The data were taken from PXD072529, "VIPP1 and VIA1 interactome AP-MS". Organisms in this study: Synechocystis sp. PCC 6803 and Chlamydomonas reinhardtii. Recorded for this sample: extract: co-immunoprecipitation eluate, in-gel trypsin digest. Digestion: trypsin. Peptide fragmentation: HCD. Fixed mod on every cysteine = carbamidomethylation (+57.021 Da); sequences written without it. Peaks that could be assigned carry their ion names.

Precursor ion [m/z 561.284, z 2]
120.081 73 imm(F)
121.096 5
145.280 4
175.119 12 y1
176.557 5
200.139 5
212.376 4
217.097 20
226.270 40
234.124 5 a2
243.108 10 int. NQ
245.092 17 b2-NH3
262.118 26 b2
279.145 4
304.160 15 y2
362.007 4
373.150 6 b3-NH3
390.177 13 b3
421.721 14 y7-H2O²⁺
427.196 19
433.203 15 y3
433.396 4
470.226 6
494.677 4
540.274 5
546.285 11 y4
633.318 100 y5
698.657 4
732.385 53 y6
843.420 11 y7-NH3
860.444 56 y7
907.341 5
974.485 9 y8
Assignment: FNQVSLEER
Match confidence: 99%
Close rivals: nothing close
Modified residues: none; Molecular formula: C48H76N14O17; Calculated mass: 1120.5513 Da; Bond coverage: 8 of 8; Measured neutral mass: 1120.553 Da; Residues whose order the peaks leave open: none